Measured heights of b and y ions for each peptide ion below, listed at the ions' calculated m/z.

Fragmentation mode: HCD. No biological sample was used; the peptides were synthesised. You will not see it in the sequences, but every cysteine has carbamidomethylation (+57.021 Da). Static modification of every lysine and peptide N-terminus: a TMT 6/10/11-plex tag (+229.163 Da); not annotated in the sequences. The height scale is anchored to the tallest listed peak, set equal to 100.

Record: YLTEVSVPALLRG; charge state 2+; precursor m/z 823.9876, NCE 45
{1254.742, 6} y12,{1141.658, 10} y11,{1040.610, 8} y10,{1021.577, 5} b7,{922.508, 30} b6,{911.567, 19} y9,{835.476, 27} b5,{812.499, 12} y8,{736.408, 71} b4,{725.467, 8} y7
{626.398, 34} y6,{607.365, 30} b3,{529.346, 2} y5,{506.318, 42} b2,{458.309, 10} y4,{393.234, 100} b1,{345.224, 9} y3,{232.140, 14} y2

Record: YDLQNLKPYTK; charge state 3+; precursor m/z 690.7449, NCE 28
{976.530, 4} b6,{863.446, 4} b5,{847.980, 3} b10^2+,{839.501, 4} y10^2+,{797.456, 3} b9^2+,{781.987, 18} y9^2+,{737.440, 48} y4,{667.398, 100} b7^2+,{661.416, 4} y7^2+,{604.394, 5} y6^2+
{547.852, 7} y5^2+,{508.260, 13} b2,{477.323, 3} y2,{393.234, 3} b1,{376.276, 4} y1

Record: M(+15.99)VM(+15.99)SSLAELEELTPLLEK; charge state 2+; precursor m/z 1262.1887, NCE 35
{1901.068, 6} y15,{1814.036, 7} y14,{1727.004, 6} y13,{1695.838, 4} b13,{1613.920, 19} y12,{1594.791, 4} b12,{1542.883, 12} y11,{1481.707, 5} b11,{1413.840, 19} y10,{1352.664, 4} b10
{1300.756, 19} y9,{1223.621, 5} b9,{1171.714, 17} y8,{1110.537, 7} b8,{1042.671, 17} y7,{981.495, 5} b7,{929.587, 32} y6,{910.458, 6} b6,{828.539, 100} y5,{797.373, 4} b5
{731.486, 2} y4,{710.341, 1} b4,{623.309, 4} b3,{618.402, 21} y3,{505.318, 23} y2,{476.274, 7} b2,{377.206, 14} b1,{376.276, 38} y1

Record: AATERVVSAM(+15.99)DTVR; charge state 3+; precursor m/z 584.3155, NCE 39
{795.367, 5} y7,{739.380, 5} b12^2+,{688.856, 16} b11^2+,{631.342, 5} b10^2+,{602.335, 16} b4,{575.306, 5} y10^2+,{557.825, 26} b9^2+,{522.306, 11} b8^2+,{490.262, 11} y4,{478.790, 11} b7^2+
{473.292, 16} b3,{429.256, 5} b6^2+,{379.722, 47} b5^2+,{375.235, 100} y3,{372.244, 11} b2,{301.207, 11} b1,{274.187, 16} y2,{175.119, 84} y1

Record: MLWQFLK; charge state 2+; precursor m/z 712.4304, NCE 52
{788.433, 5} b4,{764.487, 1} y4,{660.374, 8} b3,{636.428, 4} y3,{489.360, 9} y2,{474.295, 38} b2,{376.276, 24} y1,{361.211, 100} b1

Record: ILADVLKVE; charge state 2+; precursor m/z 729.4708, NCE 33
{1115.687, 41} y8,{1002.603, 26} y7,{931.566, 17} y6,{854.555, 16} b6,{816.539, 44} y5,{741.471, 24} b5,{717.471, 25} y4,{655.944, 96} b8^2+,{642.402, 65} b4,{606.410, 100} b7^2+
{604.387, 23} y3,{527.375, 21} b3,{456.338, 43} b2,{343.254, 80} b1

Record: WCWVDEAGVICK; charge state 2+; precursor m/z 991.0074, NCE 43
{1332.624, 5} b9,{1233.556, 21} b8,{1176.535, 8} b7,{1120.587, 7} y8,{1105.497, 20} b6,{1005.560, 13} y7,{976.455, 59} b5,{876.517, 16} y6,{861.428, 21} b4,{805.480, 18} y5
{762.359, 41} b3,{748.459, 8} y4,{649.390, 41} y3,{576.280, 100} b2,{536.306, 73} y2,{416.250, 80} b1,{376.276, 71} y1

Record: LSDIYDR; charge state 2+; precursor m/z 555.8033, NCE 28
{936.488, 75} b6,{821.461, 13} b5,{768.352, 13} y6,{681.320, 3} y5,{658.397, 20} b4,{566.293, 91} y4,{545.313, 100} b3,{453.209, 3} y3,{430.286, 5} b2,{343.254, 8} b1
{175.119, 81} y1